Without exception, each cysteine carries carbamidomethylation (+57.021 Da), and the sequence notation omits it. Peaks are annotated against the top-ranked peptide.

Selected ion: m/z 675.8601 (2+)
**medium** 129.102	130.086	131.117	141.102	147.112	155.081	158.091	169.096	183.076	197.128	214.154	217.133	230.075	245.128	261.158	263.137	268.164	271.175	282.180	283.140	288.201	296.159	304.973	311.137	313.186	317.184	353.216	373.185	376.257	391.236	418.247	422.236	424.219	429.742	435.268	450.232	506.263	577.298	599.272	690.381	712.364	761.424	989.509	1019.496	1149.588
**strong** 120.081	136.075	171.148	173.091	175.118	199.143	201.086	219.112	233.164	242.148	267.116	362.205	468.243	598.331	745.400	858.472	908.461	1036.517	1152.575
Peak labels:
m/z 147.11: y1
m/z 391.24: y3
m/z 506.26: y4
m/z 577.30: y5
m/z 690.38: y6
m/z 761.42: y7
m/z 858.47: y8
m/z 429.74: y8(2+)
m/z 989.51: y9
m/z 1152.58: y10
m/z 199.14: b2
m/z 362.21: b3
m/z 129.10: y1-18
m/z 130.09: y1-17
m/z 171.15: a2
m/z 282.18: int(PAL)
m/z 353.22: int(PALA)
m/z 468.24: int(PALAD)
m/z 136.08: imm(Y)
Call: VVYMPALADMLK
Estimated probability: 99%
Modifications: none
Calculated mass: 1349.7087 Da
Error: -2.3 ppm
Species: Mus musculus
Measured neutral mass: 1349.706 Da
Order not fixed by the main ion series: M10-L11

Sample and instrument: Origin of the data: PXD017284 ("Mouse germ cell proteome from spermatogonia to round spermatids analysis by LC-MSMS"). Taxonomy: Mus musculus. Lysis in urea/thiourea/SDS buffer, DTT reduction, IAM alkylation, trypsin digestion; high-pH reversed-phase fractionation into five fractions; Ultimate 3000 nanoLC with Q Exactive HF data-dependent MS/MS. Sample conditions: material: male germ cells; fraction: fraction 5. The proteins had been digested by trypsin. Measured on Q Exactive HF (HCD).